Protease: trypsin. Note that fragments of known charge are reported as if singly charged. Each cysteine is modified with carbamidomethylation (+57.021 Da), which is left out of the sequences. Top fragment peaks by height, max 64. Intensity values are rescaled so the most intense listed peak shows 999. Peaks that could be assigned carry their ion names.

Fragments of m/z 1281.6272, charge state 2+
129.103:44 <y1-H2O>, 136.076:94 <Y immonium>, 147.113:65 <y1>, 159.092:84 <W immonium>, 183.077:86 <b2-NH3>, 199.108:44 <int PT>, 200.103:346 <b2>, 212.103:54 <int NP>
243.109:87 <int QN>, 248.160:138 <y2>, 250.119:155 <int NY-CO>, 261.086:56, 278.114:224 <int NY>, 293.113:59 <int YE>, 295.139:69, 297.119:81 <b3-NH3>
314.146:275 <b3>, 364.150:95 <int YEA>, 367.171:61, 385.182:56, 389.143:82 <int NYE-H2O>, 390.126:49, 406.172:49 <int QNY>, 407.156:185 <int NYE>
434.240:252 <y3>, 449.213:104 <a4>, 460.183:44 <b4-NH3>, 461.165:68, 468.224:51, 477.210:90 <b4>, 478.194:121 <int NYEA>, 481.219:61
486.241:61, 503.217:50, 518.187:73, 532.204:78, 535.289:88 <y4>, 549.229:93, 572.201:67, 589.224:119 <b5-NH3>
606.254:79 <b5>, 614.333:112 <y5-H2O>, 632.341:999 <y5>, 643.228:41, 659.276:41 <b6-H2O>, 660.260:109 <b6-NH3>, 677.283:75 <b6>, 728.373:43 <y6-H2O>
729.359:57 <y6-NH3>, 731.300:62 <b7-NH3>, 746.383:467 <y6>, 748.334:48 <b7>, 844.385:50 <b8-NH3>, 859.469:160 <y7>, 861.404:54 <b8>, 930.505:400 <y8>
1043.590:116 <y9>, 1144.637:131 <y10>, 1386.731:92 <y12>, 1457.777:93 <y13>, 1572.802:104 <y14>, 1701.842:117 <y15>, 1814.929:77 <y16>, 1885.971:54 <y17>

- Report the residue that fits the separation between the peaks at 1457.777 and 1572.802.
  The peaks are 115.025 apart, matching aspartate (D) with residue mass 115.027.

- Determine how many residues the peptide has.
  Its length is 23 residues.

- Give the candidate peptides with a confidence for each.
    AQNYEAALEDANQTIALNPTWTK | 99%

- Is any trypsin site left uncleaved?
  None.

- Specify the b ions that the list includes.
  b2, b3, b4, b5, b6, b7 and b8.

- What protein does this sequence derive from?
  Stress-induced-phosphoprotein 1 (LOC118265050, A0A9R0CYE0, Spodoptera frugiperda), residues 51 to 73 (shared; other genes: 1).

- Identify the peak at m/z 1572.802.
  It is y14 at m/z 1572.802: the last 14 residues (DANQTIALNPTWTK), charge 1+.